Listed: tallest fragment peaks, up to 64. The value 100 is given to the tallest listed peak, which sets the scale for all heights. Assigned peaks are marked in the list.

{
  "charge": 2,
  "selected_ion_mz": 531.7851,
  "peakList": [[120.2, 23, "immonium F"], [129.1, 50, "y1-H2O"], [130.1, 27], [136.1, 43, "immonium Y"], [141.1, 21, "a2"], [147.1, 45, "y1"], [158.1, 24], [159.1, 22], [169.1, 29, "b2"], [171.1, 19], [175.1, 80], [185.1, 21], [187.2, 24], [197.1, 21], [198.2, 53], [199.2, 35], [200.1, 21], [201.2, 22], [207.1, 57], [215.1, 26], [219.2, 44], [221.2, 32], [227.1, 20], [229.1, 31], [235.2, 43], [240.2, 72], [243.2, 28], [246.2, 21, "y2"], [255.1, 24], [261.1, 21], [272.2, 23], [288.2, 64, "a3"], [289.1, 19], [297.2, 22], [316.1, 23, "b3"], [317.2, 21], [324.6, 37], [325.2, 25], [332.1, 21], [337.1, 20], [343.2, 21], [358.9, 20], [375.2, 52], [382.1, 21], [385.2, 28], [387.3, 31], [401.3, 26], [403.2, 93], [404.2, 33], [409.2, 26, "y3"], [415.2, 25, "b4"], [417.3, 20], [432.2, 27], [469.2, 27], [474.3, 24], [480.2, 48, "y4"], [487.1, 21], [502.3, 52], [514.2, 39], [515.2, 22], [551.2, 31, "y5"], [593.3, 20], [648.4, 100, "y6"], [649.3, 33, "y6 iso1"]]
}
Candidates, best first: {"(-nh3)-QGFVPAAYVK": "secure, 99%"}
Mods: ammonia loss on the N-terminus
Chemical formula: C52H75N11O13
Theoretical neutral mass: 1061.5546 Da
Bond coverage: 8 of 9
Protein: Spectrin alpha chain, non-erythrocytic 1 (Sptan1, P16546)
Protein positions: 1013-1022
Neutral mass: 1061.556 Da
Stretches of unproven order: Q1-G2

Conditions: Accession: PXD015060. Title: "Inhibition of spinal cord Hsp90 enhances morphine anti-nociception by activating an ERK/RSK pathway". organism=Mus musculus. Sample details: material: spinal cord lysate; extract: SDS-PAGE gel slice, in-gel trypsin digest. Instrument | Orbitrap Fusion Lumos. Fragment m/z values are accurate only to about 0.5.